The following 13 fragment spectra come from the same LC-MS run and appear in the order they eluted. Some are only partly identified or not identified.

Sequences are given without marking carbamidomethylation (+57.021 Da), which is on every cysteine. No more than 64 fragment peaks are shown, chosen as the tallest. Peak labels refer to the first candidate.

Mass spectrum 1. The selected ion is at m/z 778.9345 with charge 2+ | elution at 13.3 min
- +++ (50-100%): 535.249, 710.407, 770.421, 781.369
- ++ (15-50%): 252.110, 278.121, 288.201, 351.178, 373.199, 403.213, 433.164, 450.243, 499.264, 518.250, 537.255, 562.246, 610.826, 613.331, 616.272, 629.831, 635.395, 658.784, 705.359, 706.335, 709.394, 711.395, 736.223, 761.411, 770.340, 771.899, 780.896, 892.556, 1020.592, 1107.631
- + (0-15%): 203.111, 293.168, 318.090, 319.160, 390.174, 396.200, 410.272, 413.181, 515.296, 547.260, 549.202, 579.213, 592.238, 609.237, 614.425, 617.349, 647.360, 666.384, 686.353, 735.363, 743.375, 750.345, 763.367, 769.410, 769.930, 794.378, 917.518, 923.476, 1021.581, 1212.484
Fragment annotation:
y2 +IR 288.201
y5 +PLH 635.395
y8 +EQK 1020.592
y9 +S 1107.631
y12 2+ +NVV 710.407
b2 +HN 252.110
b3 +V 351.178
b4 +V 450.243
b7 +SEQ 794.378
prec-H2O 2+ 769.930
prec-NH3 2+ 770.421
ID: HNVVSEQKPLHIR
Estimated probability: 0.99
Modifications: none
Bonds covered: 8 of 12
Observed mass: 1555.854 Da

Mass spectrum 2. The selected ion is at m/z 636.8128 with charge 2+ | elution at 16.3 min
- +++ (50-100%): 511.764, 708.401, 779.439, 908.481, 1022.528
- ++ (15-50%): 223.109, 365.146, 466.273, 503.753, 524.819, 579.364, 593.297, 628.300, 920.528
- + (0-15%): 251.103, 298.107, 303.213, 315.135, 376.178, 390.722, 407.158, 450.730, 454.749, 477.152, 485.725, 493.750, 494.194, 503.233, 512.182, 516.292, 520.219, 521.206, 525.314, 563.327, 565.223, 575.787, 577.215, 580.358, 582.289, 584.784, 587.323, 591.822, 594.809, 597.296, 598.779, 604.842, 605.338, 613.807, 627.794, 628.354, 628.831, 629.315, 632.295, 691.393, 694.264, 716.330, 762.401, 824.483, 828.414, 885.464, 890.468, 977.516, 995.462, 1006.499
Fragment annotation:
y2 +KR 303.213
y3 +Y 466.273
y4 +L 579.364
y5 +E 708.401
y6 +A 779.439
y7 +E 908.481
y7 2+ 454.749
y8 +N 1022.528
y8 2+ 511.764
y9 2+ +Y 593.297
b2 +SY 251.103
b3 +N 365.146
b4 +E 494.194
b5 +A 565.223
b6 +E 694.264
y6-NH3 762.401
y7-H2O 890.468
y9-NH3 2+ 584.784
b4-NH3 477.152
a2 223.109
prec-NH3 2+ 628.300
int YNE 407.158
ID: SYNEAELYKR
Estimated probability: 0.99
Modifications: none
Bonds covered: 8 of 9
Observed mass: 1271.611 Da

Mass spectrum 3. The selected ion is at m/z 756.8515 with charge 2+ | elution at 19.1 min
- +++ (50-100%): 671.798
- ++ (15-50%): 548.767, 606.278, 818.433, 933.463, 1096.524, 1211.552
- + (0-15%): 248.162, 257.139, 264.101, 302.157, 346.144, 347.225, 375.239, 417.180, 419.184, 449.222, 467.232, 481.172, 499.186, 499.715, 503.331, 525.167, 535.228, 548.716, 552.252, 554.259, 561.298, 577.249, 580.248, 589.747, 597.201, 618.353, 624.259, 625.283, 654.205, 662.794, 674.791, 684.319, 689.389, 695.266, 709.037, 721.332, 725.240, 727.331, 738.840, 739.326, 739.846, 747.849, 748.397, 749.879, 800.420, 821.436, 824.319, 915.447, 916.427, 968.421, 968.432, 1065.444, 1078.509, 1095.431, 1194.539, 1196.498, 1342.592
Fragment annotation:
y2 +TK 248.162
y3 +V 347.225
y4 +R 503.331
y5 +D 618.353
y6 +A 689.389
y7 +E 818.433
y8 +D 933.463
y8 2+ 467.232
y9 +Y 1096.524
y9 2+ 548.767
y10 +D 1211.552
y10 2+ 606.278
y11 +M 1342.592
y11 2+ 671.798
y12 2+ +V 721.332
b3 +AVM 302.157
b4 +D 417.180
b5 +Y 580.248
b6 +D 695.266
b7 +E 824.319
y7-H2O 800.420
y8-H2O 915.447
y8-NH3 916.427
y9-H2O 1078.509
y10-NH3 1194.539
y11-H2O 2+ 662.794
b11-H2O 2+ 624.259
b12-H2O 2+ 674.791
prec-H2O 2+ 747.849
int VMD 346.144
int MDYD 525.167
ID: AVMDYDEADRVTK
Estimated probability: 0.99
Modifications: none
Bonds covered: 11 of 12
Observed mass: 1511.688 Da

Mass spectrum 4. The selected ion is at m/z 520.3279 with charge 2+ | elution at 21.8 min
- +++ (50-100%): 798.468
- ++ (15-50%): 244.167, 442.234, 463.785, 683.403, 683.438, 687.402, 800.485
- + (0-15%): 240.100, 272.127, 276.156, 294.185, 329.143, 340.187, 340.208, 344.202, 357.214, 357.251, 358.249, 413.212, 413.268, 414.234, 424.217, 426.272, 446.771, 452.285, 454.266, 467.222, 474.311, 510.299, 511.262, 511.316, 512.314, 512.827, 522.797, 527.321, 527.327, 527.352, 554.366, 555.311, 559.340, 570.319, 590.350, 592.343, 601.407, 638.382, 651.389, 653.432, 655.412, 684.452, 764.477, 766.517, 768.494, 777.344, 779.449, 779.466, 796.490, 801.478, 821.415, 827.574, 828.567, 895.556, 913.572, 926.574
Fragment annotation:
y2 +PK 244.167
y3 +L 357.251
y5 +GL 527.352
y7 +GV 683.438
y8 +D 798.468
y9 +K 926.574
y9 2+ 463.785
b3 +LKD 357.214
b4 +G 414.234
b6 +VG 570.319
b7 +L 683.403
b8 +L 796.490
b3-NH3 340.187
b8-NH3 779.466
a7 655.412
a8 768.494
prec-H2O 2+ 511.316
int DGVG 329.143
ID: LKDGVGLLPK
Estimated probability: 0.99
Modifications: none
Bonds covered: 8 of 9
Observed mass: 1038.641 Da

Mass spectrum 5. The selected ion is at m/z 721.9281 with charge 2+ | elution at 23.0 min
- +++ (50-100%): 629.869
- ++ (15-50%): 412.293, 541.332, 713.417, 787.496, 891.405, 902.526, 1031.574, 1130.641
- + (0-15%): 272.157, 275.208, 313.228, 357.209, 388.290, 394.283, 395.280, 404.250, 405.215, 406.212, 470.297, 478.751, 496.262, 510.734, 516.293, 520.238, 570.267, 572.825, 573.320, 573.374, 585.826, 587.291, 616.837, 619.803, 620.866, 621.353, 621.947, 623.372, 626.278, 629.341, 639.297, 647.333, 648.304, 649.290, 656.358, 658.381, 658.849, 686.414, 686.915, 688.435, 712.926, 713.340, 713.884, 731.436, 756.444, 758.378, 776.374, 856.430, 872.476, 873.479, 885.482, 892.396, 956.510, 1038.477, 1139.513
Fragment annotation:
y2 +KK 275.208
y3 +L 388.290
y6 +NSV 688.435
y7 +V 787.496
y8 +D 902.526
y9 +E 1031.574
y9 2+ 516.293
y10 +V 1130.641
y11 2+ +K 629.869
y12 2+ +L 686.414
b3 +ALK 313.228
b4 +V 412.293
b5 +E 541.332
b6 +D 656.358
b9 +VNS 956.510
b9 2+ 478.751
y11-H2O 2+ 620.866
y11-NH3 2+ 621.353
b4-H2O 394.283
prec-H2O 2+ 712.926
prec-NH3 2+ 713.417
int LKVE 470.297
y12 2+ M+1 686.915
ID: ALKVEDVNSVLKK
Estimated probability: 0.99
Modifications: none
Bonds covered: 10 of 12
Observed mass: 1441.842 Da

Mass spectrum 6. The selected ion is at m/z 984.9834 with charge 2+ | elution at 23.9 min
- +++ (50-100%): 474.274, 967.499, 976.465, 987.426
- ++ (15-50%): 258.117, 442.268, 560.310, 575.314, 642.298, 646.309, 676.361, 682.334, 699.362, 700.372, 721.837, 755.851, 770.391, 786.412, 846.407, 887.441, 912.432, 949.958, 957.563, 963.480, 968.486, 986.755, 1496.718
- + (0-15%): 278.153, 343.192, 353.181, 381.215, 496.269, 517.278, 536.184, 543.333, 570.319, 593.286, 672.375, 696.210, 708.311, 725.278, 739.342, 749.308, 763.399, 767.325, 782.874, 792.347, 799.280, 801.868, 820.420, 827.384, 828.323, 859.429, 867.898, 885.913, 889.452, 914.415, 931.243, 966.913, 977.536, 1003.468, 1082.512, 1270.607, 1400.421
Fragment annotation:
y2 +MK 278.153
y4 +PV 474.274
y5 +T 575.314
y6 +T 676.361
y7 +S 763.399
y8 +G 820.420
y9 +F 967.499
y10 +D 1082.512
y12 +ST 1270.607
b4 442.268
b5 +Q 570.319
b6 +E 699.362
b7 +S 786.412
b8 +T 887.441
b16 2+ 846.407
y14-NH3 2+ 755.851
b6-NH3 682.334
b14-H2O 2+ 739.342
prec-NH3 2+ 976.465
ID: AKELQESTDFGSTTPVMK
Estimated probability: 0.99
Modifications: none
Bonds covered: 12 of 17
Observed mass: 1967.952 Da

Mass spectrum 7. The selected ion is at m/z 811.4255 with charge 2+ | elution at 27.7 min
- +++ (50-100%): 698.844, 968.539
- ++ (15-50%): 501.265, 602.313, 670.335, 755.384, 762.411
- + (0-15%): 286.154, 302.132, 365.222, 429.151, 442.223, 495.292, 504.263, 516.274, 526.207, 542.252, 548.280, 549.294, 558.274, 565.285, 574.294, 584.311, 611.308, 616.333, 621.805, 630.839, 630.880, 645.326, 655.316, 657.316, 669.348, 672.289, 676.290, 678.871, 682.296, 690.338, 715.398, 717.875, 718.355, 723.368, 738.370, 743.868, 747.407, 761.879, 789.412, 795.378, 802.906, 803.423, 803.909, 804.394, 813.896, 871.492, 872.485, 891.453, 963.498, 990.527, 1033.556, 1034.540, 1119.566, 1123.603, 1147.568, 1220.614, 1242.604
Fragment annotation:
y4 548.280
y6 +AK 747.407
y8 +GS 891.453
y10 +AA 1033.556
y11 +N 1147.568
y11 2+ 574.294
y12 2+ +L 630.839
y2-H2O 286.154
y11-H2O 2+ 565.285
prec-NH3 2+ 802.906
ID: FVDLNAAGSAKPFER
Estimated probability: 0.65
Competing matches: QARAMVTIYGLNER, probability 0.05
Observed mass: 1620.836 Da

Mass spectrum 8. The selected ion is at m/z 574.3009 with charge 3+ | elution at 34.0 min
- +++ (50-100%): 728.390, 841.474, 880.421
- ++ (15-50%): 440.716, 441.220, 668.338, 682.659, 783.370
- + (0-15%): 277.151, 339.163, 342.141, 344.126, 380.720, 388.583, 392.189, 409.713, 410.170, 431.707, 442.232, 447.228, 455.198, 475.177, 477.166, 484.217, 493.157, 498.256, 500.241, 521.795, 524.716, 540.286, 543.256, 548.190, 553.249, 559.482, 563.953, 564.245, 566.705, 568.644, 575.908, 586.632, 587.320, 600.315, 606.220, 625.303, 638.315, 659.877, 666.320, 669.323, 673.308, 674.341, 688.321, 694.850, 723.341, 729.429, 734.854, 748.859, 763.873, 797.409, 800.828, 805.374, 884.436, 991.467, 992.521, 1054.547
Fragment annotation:
y5 668.338
y6 +D 783.370
y6 2+ 392.189
y7 +P 880.421
y7 2+ 440.716
b6 728.390
b7 +I 841.474
y7-H2O 2+ 431.707
int PDM 344.126
int PDMFD 606.220
ID: IRLETDIPDMFDKK
Estimated probability: 0.90
Modifications: none
Bonds covered: 4 of 13
Observed mass: 1719.881 Da

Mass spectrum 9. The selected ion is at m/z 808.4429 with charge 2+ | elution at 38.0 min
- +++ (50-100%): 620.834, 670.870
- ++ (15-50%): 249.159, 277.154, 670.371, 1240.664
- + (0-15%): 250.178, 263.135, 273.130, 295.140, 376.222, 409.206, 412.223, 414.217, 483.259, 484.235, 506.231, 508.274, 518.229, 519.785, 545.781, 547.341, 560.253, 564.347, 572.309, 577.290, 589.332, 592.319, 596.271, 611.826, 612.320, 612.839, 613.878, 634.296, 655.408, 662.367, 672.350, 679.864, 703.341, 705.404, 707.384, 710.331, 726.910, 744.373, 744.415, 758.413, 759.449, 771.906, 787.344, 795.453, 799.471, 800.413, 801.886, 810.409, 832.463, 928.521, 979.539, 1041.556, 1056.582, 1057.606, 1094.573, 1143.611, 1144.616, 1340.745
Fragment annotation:
y3 +FDK 409.206
y4 +V 508.274
y6 +HL 758.413
y8 +GI 928.521
y9 +Q 1056.582
y10 +S 1143.611
y10 2+ 572.309
y11 +P 1240.664
y11 2+ 620.834
y12 2+ +V 670.371
y13 2+ +I 726.910
b2 +YI 277.154
b3 +V 376.222
y9-H2O 2+ 519.785
y11-H2O 2+ 611.826
y11-NH3 2+ 612.320
a2 249.159
y12 2+ M+1 670.870
ID: YIVPSQGIHLVFDK
Estimated probability: 0.99
Modifications: none
Bonds covered: 9 of 13
Observed mass: 1614.871 Da

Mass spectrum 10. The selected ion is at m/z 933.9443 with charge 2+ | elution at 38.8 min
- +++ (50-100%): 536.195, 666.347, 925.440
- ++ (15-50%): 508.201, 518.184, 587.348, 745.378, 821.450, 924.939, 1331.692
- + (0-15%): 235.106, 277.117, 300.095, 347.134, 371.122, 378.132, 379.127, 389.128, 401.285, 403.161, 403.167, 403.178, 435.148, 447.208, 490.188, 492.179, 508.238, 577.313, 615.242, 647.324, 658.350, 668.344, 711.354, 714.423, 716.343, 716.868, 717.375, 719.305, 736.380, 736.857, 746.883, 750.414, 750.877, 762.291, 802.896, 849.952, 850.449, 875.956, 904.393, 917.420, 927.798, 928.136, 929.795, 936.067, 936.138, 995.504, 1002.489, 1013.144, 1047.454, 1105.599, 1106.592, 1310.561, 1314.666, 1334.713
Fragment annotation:
y3 +IIR 401.285
y5 +GE 587.348
y6 +Y 750.414
y7 +A 821.450
y10 +GNL 1105.599
y12 +PE 1331.692
y12 2+ 666.347
y13 2+ +T 716.868
y14 2+ +G 745.378
y15 2+ +D 802.896
b3 +DFD 378.132
b4 +G 435.148
b5 +T 536.195
b7 +PE 762.291
y12-NH3 1314.666
y14-H2O 2+ 736.380
b5-H2O 518.184
b6-H2O 615.242
a2 235.106
a5 508.201
prec-H2O 2+ 924.939
prec-NH3 2+ 925.440
y13 2+ M+1 717.375
ID: DFDGTPEGNLAYGEIIR
Estimated probability: 0.99
Modifications: none
Bonds covered: 9 of 16
Observed mass: 1865.874 Da

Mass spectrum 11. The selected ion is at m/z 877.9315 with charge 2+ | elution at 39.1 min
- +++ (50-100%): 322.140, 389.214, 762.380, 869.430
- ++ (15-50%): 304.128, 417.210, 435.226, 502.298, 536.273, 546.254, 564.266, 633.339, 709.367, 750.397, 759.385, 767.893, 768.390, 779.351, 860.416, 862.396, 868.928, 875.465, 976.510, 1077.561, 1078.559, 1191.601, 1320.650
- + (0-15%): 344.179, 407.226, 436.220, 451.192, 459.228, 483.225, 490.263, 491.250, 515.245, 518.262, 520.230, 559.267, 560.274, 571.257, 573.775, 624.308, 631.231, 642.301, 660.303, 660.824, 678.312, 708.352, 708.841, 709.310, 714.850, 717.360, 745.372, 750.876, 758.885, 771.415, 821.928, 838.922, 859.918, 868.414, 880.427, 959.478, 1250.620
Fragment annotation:
y4 389.214
y5 +L 502.298
y6 +M 633.339
y7 +E 762.380
y8 +I 875.465
y9 +T 976.510
y10 +T 1077.561
y11 +N 1191.601
y12 +E 1320.650
y12 2+ 660.824
y14 2+ +TL 767.893
b3 +GYT 322.140
b4 +L 435.226
b5 +E 564.266
b6 +N 678.312
b7 +T 779.351
y9-NH3 959.478
y14-H2O 2+ 758.885
y14-NH3 2+ 759.385
b3-H2O 304.128
b4-H2O 417.210
b5-H2O 546.254
b6-H2O 660.303
b8-H2O 862.396
a4 407.226
a5 536.273
prec-H2O 2+ 868.928
prec-NH3 2+ 869.430
int TLE 344.179
y14 2+ M+1 768.390
ID: GYTLENTTIEMLGNAK
Estimated probability: 0.99
Modifications: none
Bonds covered: 11 of 15
Observed mass: 1753.848 Da

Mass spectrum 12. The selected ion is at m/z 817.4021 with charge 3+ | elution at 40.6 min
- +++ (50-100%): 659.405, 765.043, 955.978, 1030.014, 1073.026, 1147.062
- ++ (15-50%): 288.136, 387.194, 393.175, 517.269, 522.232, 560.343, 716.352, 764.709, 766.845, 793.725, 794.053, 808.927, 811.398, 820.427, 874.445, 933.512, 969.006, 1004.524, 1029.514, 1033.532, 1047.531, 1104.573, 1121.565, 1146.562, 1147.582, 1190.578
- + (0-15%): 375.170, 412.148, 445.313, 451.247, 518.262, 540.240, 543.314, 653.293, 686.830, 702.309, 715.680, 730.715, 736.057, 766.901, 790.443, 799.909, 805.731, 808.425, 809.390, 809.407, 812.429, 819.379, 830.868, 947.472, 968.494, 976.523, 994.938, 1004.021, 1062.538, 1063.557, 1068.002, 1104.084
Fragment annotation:
y4 445.313
y5 +D 560.343
y6 +V 659.405
y7 +M 790.443
y9 +DQ 1033.532
y9 2+ 517.269
y13 2+ 766.901
y15 2+ +NT 874.445
y16 2+ +Y 955.978
y17 2+ +F 1029.514
y18 2+ +S 1073.026
y19 2+ +F 1146.562
y19 3+ 764.709
y20 3+ +S 793.725
b4 393.175
b5 +F 540.240
b13 2+ 766.845
b14 2+ +Q 830.868
y5-NH3 543.314
y8-NH3 2+ 451.247
y14-H2O 2+ 808.425
y16-NH3 2+ 947.472
b3-H2O 288.136
b4-H2O 375.170
b5-H2O 522.232
b17-NH3 2+ 994.938
prec-H2O 3+ 811.398
y19 3+ M+1 765.043
y20 3+ M+1 794.053
y14-H2O 2+ M+1 808.927
y17 2+ M+1 1030.014
y19 2+ M+1 1147.062
ID: ASFSFYNTKEEIDQMVDAVKK
Estimated probability: 0.99
Modifications: none
Bonds covered: 13 of 20
Observed mass: 2449.184 Da

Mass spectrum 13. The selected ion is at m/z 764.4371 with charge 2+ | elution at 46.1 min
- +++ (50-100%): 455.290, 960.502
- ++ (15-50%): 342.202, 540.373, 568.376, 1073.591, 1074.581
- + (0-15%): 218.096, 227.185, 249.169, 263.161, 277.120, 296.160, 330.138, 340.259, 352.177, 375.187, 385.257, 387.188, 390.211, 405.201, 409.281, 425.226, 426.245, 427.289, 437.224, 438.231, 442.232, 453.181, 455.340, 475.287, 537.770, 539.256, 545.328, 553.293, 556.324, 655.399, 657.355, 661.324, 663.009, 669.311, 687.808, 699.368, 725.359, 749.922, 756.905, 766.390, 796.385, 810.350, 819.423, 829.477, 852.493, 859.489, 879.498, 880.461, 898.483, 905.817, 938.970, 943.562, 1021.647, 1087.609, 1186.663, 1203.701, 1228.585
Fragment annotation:
y3 +EEK 405.201
y8 960.502
y9 +L 1073.591
y10 +L 1186.663
b3 +IDL 342.202
b4 +L 455.290
b5 +L 568.376
y3-H2O 387.188
a4 427.289
a5 540.373
int LLL 340.259
ID: IDLLLPLMTLEEK
Estimated probability: 0.90
Modifications: none
Bonds covered: 4 of 12
Observed mass: 1526.860 Da

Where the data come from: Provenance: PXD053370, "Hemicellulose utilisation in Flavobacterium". The biological source of the sample is Flavobacterium sp. F52. Digested with trypsin. The instrument in this experiment was Orbitrap Fusion.